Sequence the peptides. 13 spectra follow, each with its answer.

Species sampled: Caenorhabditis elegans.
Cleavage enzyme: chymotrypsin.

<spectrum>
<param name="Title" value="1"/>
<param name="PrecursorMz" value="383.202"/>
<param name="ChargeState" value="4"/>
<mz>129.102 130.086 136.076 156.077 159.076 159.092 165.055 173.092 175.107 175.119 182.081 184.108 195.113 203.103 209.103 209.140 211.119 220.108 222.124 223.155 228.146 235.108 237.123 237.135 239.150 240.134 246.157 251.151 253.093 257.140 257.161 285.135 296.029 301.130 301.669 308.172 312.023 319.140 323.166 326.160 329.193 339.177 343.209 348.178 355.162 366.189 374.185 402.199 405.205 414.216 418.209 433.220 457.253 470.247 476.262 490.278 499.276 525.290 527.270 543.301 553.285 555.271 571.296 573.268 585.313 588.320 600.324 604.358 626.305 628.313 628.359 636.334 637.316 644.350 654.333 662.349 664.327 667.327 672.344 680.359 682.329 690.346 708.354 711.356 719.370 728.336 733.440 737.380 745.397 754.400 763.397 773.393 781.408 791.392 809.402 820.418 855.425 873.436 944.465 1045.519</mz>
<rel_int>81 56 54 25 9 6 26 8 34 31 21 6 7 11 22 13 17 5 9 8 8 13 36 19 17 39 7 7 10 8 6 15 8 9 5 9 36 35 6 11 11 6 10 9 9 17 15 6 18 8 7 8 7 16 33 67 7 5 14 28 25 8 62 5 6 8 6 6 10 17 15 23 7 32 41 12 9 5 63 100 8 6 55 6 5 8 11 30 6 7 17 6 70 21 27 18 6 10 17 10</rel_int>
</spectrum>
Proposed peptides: {"KQKDFEKAHVHY": 0.90}
Explained peaks: 136.08 -> imm Y; 240.13 -> b2-NH3; 319.14 -> y2; 737.38 -> y6-NH3; 182.08 -> y1; 239.15 -> b2-H2O; 628.31 -> y10-H2O 2+; 626.31 -> y5; 301.13 -> y2-H2O; 555.27 -> y4; 433.22 -> y7-H2O 2+; 418.21 -> y3; 754.40 -> y6; 637.32 -> y10 2+; 257.16 -> b2; 573.27 -> y9 2+

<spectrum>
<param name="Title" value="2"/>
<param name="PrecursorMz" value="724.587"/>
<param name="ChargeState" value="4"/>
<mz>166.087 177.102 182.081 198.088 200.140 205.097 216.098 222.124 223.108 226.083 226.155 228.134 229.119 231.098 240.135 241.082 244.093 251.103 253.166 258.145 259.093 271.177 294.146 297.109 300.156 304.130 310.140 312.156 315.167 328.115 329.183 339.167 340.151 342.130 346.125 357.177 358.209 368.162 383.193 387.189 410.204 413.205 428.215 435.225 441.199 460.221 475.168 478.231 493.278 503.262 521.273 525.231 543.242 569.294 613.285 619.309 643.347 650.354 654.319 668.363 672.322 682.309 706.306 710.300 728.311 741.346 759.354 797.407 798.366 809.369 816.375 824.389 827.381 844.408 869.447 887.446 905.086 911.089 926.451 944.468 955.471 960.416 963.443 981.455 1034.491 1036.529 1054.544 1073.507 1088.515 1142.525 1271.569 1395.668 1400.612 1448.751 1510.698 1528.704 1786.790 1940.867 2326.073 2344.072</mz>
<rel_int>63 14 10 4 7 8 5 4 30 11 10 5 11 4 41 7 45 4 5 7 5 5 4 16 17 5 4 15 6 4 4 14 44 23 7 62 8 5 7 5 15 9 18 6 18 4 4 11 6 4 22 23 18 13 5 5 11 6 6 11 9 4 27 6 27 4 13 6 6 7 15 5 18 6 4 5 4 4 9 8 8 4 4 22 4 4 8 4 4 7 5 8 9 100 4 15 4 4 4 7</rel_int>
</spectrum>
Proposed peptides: {"(+42.01)-SEKPEDVKVEETDEEKPKTTEDSGF": 0.99}
Explained peaks: 166.09 -> y1; 223.11 -> y2; 728.31 -> b6; 342.13 -> PED internal; 981.46 -> y9; 827.38 -> b7; 441.20 -> PEDV internal; 1528.70 -> b13; 569.29 -> PEDVK internal; 668.36 -> PEDVKV internal; 672.32 -> PKTTED internal; 1395.67 -> b12-H2O; 1054.54 -> b9; 955.47 -> b8; 205.10 -> y2-H2O; 809.37 -> b7-H2O; 241.08 -> b2-H2O; 346.13 -> ETD internal; 710.30 -> b6-H2O; 613.29 -> b5; 824.39 -> b21 3+; 387.19 -> b3; 259.09 -> b2; 310.14 -> y3; 475.17 -> EETD internal; 963.44 -> y9-H2O; 1036.53 -> b9-H2O; 1510.70 -> b13-H2O; 231.10 -> a2; 1940.87 -> y17; 328.12 -> ETD-H2O internal; 1786.79 -> b15

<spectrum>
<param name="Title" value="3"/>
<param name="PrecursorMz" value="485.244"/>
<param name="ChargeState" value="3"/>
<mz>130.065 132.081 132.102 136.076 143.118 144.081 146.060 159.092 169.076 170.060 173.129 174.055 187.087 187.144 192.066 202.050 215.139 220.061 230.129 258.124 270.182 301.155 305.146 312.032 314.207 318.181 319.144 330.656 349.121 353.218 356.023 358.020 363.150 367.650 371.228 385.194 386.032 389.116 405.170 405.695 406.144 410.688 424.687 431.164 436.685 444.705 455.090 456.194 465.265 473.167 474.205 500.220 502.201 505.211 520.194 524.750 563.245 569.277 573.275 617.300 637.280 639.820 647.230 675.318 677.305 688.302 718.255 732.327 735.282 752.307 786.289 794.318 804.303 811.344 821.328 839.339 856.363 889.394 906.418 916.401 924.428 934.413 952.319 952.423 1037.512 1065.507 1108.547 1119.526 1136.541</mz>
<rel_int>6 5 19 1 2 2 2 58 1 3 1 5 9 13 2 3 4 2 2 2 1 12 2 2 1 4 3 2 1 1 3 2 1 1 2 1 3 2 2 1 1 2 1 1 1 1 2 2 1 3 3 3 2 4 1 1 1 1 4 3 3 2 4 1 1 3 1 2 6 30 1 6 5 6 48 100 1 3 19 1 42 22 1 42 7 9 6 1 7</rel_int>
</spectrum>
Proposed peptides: {"NGGRDHDSIIAWL": 0.99}
Explained peaks: 839.34 -> b8; 159.09 -> imm W; 821.33 -> b8-H2O; 924.43 -> a9; 952.42 -> b9; 752.31 -> b7; 934.41 -> b9-H2O; 132.10 -> y1; 1065.51 -> b10; 1136.54 -> b11; 1037.51 -> a10; 811.34 -> a8; 735.28 -> b7-NH3; 1108.55 -> a11; 318.18 -> y2; 637.28 -> b6; 500.22 -> b5; 319.14 -> b6 2+; 258.12 -> AW internal; 230.13 -> AW-CO internal; 1119.53 -> b11-NH3; 367.65 -> b7-H2O 2+; 314.21 -> SII internal; 385.19 -> b4

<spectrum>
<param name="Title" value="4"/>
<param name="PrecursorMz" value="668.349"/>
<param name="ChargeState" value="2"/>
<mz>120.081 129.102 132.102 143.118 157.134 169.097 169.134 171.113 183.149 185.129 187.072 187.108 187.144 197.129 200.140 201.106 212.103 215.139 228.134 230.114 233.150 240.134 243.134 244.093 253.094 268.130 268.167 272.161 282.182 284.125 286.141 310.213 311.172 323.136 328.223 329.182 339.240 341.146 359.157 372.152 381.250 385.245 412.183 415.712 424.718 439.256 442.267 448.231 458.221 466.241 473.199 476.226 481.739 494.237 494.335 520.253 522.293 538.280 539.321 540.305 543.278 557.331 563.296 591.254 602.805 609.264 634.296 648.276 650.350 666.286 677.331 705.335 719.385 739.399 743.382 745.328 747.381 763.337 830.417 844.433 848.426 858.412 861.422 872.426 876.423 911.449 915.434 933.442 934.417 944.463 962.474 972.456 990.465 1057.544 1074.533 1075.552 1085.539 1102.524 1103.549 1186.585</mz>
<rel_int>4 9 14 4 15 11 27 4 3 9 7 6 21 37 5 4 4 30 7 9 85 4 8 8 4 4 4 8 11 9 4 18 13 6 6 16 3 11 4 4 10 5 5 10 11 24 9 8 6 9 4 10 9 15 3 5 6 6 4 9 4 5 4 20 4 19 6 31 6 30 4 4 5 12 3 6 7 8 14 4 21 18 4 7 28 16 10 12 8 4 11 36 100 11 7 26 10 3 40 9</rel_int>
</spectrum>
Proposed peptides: {"EGVAHDGPIGGLTL": 0.99}
Explained peaks: 990.47 -> b11; 233.15 -> y2; 1103.55 -> b12; 972.46 -> b11-H2O; 648.28 -> b7-H2O; 215.14 -> y2-H2O; 666.29 -> b7; 876.42 -> b9; 1075.55 -> a12; 848.43 -> a9; 591.25 -> b6-H2O; 609.26 -> b6; 858.41 -> b9-H2O; 329.18 -> GGLT internal; 494.24 -> b5; 132.10 -> y1; 933.44 -> b10; 962.47 -> a11; 476.23 -> b5-H2O; 1085.54 -> b12-H2O; 915.43 -> b10-H2O; 1186.59 -> b13-H2O; 442.27 -> y5-H2O; 466.24 -> a5; 272.16 -> GLT internal; 763.34 -> b8; 228.13 -> GVA internal; 187.07 -> b2; 745.33 -> b8-H2O; 328.22 -> y3-H2O; 458.22 -> b10-H2O 2+; 385.25 -> y4-H2O; 143.12 -> VA-CO internal; 286.14 -> b3; 602.81 -> b13 2+; 253.09 -> HD internal; 543.28 -> b12-H2O 2+; 268.13 -> b3-H2O; 539.32 -> PIGGLT internal; 171.11 -> VA internal; 268.17 -> GPI internal

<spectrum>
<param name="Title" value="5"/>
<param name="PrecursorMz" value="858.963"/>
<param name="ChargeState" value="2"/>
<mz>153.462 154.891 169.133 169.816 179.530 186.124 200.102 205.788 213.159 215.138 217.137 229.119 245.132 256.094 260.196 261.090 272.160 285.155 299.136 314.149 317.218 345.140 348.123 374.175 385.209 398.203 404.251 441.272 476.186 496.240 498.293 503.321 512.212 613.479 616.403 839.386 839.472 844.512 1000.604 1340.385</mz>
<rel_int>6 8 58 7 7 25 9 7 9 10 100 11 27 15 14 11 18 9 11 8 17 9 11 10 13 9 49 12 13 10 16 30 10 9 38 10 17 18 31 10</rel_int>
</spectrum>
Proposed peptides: {"IMESGAQGVEVIVSGKL": 0.99}
Explained peaks: 217.14 -> a2; 404.25 -> y4; 616.40 -> y6; 1000.60 -> y10; 503.32 -> y5; 245.13 -> b2; 186.12 -> GK internal; 844.51 -> y8; 317.22 -> y3; 260.20 -> y2; 385.21 -> GVEV internal; 441.27 -> VEVI internal; 261.09 -> ME internal; 229.12 -> VE internal; 348.12 -> MES internal; 374.18 -> b3; 285.16 -> QGV internal; 200.10 -> AQ internal; 345.14 -> ESGA internal; 213.16 -> VI internal; 314.15 -> GAQG internal

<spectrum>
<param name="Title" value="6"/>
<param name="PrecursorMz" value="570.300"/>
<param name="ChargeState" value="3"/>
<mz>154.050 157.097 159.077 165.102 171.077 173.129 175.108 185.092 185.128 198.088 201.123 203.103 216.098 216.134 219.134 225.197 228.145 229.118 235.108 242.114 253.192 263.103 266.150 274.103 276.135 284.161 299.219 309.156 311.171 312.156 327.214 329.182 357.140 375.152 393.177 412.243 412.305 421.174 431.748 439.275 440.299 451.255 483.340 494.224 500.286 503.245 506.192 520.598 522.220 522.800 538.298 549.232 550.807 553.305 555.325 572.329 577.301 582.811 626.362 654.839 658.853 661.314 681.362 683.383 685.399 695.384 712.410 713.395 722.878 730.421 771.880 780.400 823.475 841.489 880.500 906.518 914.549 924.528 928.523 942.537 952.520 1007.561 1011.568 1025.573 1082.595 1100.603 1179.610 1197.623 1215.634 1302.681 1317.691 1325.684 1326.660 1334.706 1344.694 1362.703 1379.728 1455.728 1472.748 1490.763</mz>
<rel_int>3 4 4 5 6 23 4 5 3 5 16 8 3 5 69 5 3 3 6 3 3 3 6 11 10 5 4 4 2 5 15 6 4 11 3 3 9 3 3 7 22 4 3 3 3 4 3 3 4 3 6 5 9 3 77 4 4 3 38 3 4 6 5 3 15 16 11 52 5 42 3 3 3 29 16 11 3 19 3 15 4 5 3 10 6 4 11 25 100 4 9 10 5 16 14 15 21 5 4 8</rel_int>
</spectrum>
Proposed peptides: {"RAVIDASKTTGDFQSL": 0.99}
Explained peaks: 1215.63 -> b12; 555.33 -> b5; 219.13 -> y2; 713.40 -> b7; 626.36 -> b6; 841.49 -> b8; 1197.62 -> b12-H2O; 440.30 -> b4; 924.53 -> b9-H2O; 201.12 -> y2-H2O; 1334.71 -> a13; 695.38 -> b7-H2O; 327.21 -> b3; 942.54 -> b9; 685.40 -> a7; 1362.70 -> b13; 1344.69 -> b13-H2O; 274.10 -> DAS internal; 375.15 -> TTGD internal; 276.14 -> FQ internal; 1025.57 -> b10-H2O; 550.81 -> b11 2+; 412.31 -> a4; 1490.76 -> b14; 203.10 -> TT internal; 538.30 -> b5-NH3; 329.18 -> y3-H2O; 235.11 -> DF-CO internal; 1082.60 -> b11-H2O; 185.09 -> TT-H2O internal; 216.13 -> SK internal; 198.09 -> QS-H2O internal; 1100.60 -> b11; 159.08 -> AS internal; 175.11 -> TT-CO internal; 299.22 -> a3; 1472.75 -> b14-H2O; 229.12 -> ID internal; 263.10 -> DF internal; 228.15 -> b2; 421.17 -> TGDF internal; 216.10 -> QS internal; 412.24 -> b8-H2O 2+; 780.40 -> b15-H2O 2+; 823.48 -> b8-H2O

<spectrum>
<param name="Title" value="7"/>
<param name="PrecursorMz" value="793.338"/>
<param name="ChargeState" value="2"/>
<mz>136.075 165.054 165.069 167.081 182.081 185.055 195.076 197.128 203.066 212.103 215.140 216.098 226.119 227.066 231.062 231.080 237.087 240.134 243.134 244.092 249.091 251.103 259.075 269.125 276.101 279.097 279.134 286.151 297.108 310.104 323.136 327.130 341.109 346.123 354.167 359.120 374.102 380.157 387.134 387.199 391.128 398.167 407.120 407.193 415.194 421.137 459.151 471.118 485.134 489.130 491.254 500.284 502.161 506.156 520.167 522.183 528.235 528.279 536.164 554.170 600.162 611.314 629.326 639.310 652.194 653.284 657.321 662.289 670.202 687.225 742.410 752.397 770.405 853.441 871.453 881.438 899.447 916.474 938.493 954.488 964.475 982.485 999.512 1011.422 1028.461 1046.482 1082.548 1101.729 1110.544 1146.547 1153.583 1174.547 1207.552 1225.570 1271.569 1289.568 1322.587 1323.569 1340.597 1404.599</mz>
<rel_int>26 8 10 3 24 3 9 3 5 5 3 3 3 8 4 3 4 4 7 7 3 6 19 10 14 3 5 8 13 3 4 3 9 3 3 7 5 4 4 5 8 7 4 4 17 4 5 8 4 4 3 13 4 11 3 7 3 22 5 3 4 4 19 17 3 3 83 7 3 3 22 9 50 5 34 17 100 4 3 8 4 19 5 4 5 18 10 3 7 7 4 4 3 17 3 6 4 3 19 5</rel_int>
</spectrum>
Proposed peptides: {"EREIELEM(+15.99)QDDY": 0.99}
Explained peaks: 899.45 -> b7; 657.32 -> b5; 770.41 -> b6; 871.45 -> a7; 136.08 -> imm Y; 182.08 -> y1; 742.41 -> a6; 528.28 -> b4; 1340.60 -> b11-CH4SO; 629.33 -> a5; 982.49 -> b8-CH4SO; 1046.48 -> b8; 881.44 -> b7-H2O; 1225.57 -> b10-CH4SO; 639.31 -> b5-H2O; 415.19 -> b3; 276.10 -> M(+15.99)Q internal; 500.28 -> a4; 297.11 -> y2; 506.16 -> M(+15.99)QDD internal; 269.13 -> b2-NH3; 752.40 -> b6-H2O; 286.15 -> b2; 391.13 -> M(+15.99)QD internal; 244.09 -> QD internal; 243.13 -> EI internal; 359.12 -> QDD internal; 1110.54 -> b9-CH4SO; 522.18 -> y4-H2O; 1146.55 -> a9; 398.17 -> b3-NH3; 1289.57 -> b10; 387.20 -> a3; 1404.60 -> b11; 203.07 -> DD-CO internal; 231.06 -> DD internal; 1174.55 -> b9; 215.14 -> EI-CO internal; 1271.57 -> b10-H2O; 279.10 -> y2-H2O; 216.10 -> QD-CO internal; 520.17 -> EM(+15.99)QD internal; 687.23 -> y5; 670.20 -> y5-NH3

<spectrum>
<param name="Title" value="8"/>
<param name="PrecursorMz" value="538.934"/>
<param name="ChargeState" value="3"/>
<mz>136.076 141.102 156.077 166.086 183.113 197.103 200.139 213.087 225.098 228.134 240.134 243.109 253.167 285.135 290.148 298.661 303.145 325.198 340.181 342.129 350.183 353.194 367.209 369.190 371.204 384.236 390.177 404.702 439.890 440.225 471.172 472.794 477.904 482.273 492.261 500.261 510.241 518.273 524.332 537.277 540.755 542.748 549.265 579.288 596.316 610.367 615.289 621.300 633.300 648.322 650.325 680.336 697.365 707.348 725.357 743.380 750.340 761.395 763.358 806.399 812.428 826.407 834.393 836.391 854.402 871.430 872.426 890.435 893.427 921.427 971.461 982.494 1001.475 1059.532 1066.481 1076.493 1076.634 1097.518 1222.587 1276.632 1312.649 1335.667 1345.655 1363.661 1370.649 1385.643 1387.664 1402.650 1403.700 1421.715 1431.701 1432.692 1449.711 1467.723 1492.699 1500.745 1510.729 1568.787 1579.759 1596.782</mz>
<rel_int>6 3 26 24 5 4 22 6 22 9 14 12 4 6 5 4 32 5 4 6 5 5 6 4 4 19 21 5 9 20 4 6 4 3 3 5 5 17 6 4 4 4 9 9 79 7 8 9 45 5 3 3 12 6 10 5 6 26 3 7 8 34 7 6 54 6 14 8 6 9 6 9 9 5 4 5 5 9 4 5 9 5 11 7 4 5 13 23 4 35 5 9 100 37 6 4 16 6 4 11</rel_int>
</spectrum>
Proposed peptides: {"NLRPDEEKDKSHF": 0.99}
Explained peaks: 1449.71 -> b12; 596.32 -> b5; 854.40 -> b7; 633.30 -> y5; 1421.72 -> a12; 826.41 -> a7; 303.15 -> y2; 761.40 -> y6; 166.09 -> y1; 225.10 -> SH internal; 200.14 -> a2; 390.18 -> y3; 384.24 -> b3; 518.27 -> y4; 872.43 -> y7-H2O; 1387.66 -> y11; 697.37 -> a6; 725.36 -> b6; 549.27 -> b9 2+; 1312.65 -> b11; 579.29 -> b5-NH3; 1001.48 -> y8-H2O; 228.13 -> b2; 1097.52 -> b9; 1432.69 -> b12-NH3; 982.49 -> b8; 615.29 -> y5-H2O; 890.44 -> y7; 213.09 -> PD internal; 285.14 -> y2-H2O; 367.21 -> b3-NH3; 836.39 -> b7-H2O; 342.13 -> PDE internal; 707.35 -> b6-H2O; 743.38 -> y6-H2O; 1431.70 -> b12-H2O; 500.26 -> y4-H2O; 510.24 -> y8 2+; 353.19 -> KSH internal; 290.15 -> b5-NH3 2+; 540.76 -> b9-NH3 2+; 1500.75 -> y12; 197.10 -> SH-CO internal; 298.66 -> b5 2+; 369.19 -> RPD internal; 471.17 -> PDEE internal; 482.27 -> LRPD internal

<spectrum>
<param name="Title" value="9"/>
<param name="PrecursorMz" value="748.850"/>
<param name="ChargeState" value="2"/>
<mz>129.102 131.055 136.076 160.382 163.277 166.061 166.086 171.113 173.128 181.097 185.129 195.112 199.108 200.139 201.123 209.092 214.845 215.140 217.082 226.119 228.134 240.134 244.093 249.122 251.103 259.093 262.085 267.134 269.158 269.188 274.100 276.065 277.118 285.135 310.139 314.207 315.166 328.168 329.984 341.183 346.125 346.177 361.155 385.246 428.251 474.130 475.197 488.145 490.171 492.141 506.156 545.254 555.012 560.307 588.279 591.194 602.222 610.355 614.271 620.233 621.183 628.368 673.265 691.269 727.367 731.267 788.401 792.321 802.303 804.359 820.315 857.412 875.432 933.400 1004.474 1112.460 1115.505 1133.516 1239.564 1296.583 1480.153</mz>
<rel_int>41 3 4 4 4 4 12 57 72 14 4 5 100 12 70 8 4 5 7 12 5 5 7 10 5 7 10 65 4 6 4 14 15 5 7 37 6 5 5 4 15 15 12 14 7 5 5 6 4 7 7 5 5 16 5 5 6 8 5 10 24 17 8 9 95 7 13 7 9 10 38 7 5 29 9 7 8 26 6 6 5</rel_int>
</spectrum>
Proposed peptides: {"SLIAKDC(+57.02)SEEPTF": 0.99}
Explained peaks: 173.13 -> a2; 201.12 -> b2; 267.13 -> y2; 314.21 -> b3; 1133.52 -> b10; 628.37 -> b6; 346.18 -> y3-H2O; 346.13 -> SEE internal; 385.25 -> b4; 788.40 -> b7; 166.09 -> y1; 249.12 -> y2-H2O; 1004.47 -> b9; 1115.51 -> b10-H2O; 610.36 -> b6-H2O; 857.41 -> b8-H2O; 1112.46 -> y9; 492.14 -> DC(+57.02)SE internal; 506.16 -> C(+57.02)SEE internal; 428.25 -> IAKD internal; 1296.58 -> y11; 315.17 -> AKD internal; 875.43 -> b8; 475.20 -> AKDC(+57.02) internal

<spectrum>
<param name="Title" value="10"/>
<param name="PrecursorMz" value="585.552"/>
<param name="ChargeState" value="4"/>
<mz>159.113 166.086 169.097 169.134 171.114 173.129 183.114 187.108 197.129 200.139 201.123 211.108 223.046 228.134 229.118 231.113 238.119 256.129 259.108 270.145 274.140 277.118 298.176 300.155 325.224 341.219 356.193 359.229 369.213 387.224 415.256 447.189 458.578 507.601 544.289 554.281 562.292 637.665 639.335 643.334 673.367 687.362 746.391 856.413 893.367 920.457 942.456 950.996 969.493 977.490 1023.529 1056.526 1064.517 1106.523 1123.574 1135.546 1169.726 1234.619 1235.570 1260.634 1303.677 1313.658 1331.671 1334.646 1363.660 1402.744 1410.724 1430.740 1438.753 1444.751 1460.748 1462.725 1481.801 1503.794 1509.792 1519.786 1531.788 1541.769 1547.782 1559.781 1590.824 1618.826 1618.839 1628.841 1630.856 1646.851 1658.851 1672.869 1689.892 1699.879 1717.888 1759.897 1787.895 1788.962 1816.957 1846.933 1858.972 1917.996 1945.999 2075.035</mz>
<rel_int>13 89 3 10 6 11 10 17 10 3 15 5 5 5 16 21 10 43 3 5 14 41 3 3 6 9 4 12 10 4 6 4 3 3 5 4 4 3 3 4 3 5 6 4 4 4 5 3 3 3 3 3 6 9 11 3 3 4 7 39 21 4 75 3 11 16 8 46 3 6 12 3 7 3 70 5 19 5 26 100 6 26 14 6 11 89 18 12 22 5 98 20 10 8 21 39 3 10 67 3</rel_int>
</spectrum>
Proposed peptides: {"VSSLPVKEGERPTEHAVEVEF": 0.99}
Explained peaks: 1717.89 -> b16; 166.09 -> y1; 1646.85 -> b15; 1509.79 -> b14; 1946.00 -> b18; 256.13 -> b3-H2O; 277.12 -> y2-H2O; 1689.89 -> a16; 1816.96 -> b17; 187.11 -> b2; 274.14 -> b3; 159.11 -> a2; 359.23 -> a4; 369.21 -> b4-H2O; 1918.00 -> a18; 1788.96 -> a17; 1481.80 -> a14; 325.22 -> PVK internal; 1628.84 -> b15-H2O; 746.39 -> b14-H2O 2+; 1699.88 -> b16-H2O; 1313.66 -> y11; 387.22 -> b4; 169.10 -> b2-H2O; 298.18 -> SLP internal; 300.16 -> AVE internal

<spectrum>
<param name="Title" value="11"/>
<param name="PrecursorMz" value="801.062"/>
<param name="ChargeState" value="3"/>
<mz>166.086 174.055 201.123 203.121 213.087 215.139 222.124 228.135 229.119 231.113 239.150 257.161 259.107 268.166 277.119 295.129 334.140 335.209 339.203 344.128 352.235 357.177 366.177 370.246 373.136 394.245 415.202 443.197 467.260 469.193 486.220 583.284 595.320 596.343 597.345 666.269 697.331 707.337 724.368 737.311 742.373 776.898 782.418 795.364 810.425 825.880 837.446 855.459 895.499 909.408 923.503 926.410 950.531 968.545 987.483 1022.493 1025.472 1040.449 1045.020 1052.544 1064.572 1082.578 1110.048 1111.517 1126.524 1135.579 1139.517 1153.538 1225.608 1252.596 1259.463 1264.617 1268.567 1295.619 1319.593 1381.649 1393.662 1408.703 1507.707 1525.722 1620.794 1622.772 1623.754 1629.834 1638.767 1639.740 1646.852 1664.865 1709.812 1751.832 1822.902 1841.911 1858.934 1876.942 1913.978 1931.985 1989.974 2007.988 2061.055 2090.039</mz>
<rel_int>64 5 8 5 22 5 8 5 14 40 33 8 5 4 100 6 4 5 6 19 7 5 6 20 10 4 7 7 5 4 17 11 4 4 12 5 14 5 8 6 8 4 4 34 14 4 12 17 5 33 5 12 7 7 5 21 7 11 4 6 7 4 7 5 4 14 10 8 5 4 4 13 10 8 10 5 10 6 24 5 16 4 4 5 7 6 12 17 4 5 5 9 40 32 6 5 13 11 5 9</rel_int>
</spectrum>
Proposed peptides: {"QKINEEIINPERAEPDMVEF": 0.99}
Explained peaks: 277.12 -> y2-H2O; 166.09 -> y1; 1858.93 -> b16-H2O; 239.15 -> b2-H2O; 1876.94 -> b16; 213.09 -> PD internal; 370.25 -> b3; 344.13 -> PDM internal; 1664.87 -> b14; 855.46 -> b7; 486.22 -> INEE internal; 229.12 -> VE internal; 1989.97 -> b17-H2O; 1646.85 -> b14-H2O; 837.45 -> b7-H2O; 2007.99 -> b17; 583.28 -> PERAE internal; 1319.59 -> y11; 373.14 -> NEE internal; 2090.04 -> b18-NH3; 201.12 -> VE-CO internal; 724.37 -> b6-H2O; 257.16 -> b2; 742.37 -> b6; 1064.57 -> b9-H2O; 950.53 -> b8-H2O; 968.55 -> b8; 443.20 -> PDMV internal; 352.24 -> b3-H2O; 295.13 -> y2; 737.31 -> y6; 357.18 -> INE internal; 228.14 -> IN internal; 467.26 -> b4-NH3; 595.32 -> b5-H2O; 1045.02 -> b18-H2O 2+; 1082.58 -> b9

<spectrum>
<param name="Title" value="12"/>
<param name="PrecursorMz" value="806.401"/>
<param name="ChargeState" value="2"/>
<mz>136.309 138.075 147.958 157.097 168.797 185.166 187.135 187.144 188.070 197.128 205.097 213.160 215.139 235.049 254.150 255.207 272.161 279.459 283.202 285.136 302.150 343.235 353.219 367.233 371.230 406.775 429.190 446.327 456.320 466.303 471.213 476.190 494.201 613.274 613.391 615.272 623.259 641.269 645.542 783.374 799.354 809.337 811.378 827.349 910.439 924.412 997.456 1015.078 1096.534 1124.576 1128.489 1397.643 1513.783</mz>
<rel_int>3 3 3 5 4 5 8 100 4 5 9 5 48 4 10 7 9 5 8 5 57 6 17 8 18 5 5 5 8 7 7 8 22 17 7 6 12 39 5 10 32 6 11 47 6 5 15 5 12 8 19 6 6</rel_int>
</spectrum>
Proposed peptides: {"TIVGLPDGSHFWPW": 0.90}
Explained peaks: 187.14 -> a2; 302.15 -> y2; 215.14 -> b2; 641.27 -> PDGSHF internal; 494.20 -> PDGSH internal; 1128.49 -> y9; 371.23 -> b4; 353.22 -> b4-H2O; 205.10 -> y1; 1124.58 -> b11; 367.23 -> VGLP internal; 471.21 -> HFW internal; 466.30 -> b5-H2O; 343.24 -> a4; 185.17 -> IV-CO internal; 197.13 -> b2-H2O; 429.19 -> GSHF internal; 213.16 -> IV internal; 285.14 -> HF internal; 157.10 -> VG internal

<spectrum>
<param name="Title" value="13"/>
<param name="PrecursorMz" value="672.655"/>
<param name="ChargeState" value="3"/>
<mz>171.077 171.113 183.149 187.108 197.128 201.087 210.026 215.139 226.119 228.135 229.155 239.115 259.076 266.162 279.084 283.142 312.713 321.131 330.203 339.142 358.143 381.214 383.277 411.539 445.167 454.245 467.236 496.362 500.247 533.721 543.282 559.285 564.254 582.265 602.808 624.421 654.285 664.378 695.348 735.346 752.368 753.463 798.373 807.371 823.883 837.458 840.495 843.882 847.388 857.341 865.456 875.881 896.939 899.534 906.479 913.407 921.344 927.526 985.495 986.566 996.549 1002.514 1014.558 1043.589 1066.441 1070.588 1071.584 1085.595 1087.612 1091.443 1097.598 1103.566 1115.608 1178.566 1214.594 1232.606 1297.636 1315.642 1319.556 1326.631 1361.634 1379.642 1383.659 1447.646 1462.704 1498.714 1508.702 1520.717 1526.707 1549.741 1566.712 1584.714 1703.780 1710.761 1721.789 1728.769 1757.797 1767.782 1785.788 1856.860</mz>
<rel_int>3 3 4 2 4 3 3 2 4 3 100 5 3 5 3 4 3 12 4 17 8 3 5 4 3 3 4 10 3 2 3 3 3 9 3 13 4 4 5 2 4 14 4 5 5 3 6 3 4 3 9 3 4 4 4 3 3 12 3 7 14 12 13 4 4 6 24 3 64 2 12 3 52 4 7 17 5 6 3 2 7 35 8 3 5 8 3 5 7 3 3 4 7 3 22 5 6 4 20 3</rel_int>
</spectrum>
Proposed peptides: {"SNHKDLGIHTEM(+15.99)FSDGVL": 0.99}
Explained peaks: 1379.64 -> b12; 1721.79 -> b16-CH4SO; 1785.79 -> b16; 339.14 -> b3; 1232.61 -> b11; 321.13 -> b3-H2O; 1002.51 -> b9; 582.27 -> b5; 865.46 -> b8; 1498.71 -> a13; 1526.71 -> b13; 1361.63 -> b12-H2O; 1214.59 -> b11-H2O; 1315.64 -> b12-CH4SO; 1757.80 -> a16; 1728.77 -> b15; 695.35 -> b6; 807.37 -> b14 2+; 1462.70 -> b13-CH4SO; 467.24 -> b4; 1767.78 -> b16-H2O; 798.37 -> b14-H2O 2+; 752.37 -> b7; 1549.74 -> b14-CH4SO; 1710.76 -> b15-H2O; 1103.57 -> b10; 837.46 -> a8; 913.41 -> y8; 543.28 -> b10-H2O 2+; 564.25 -> b5-H2O; 1508.70 -> b13-H2O; 985.50 -> b9-NH3; 735.35 -> b7-NH3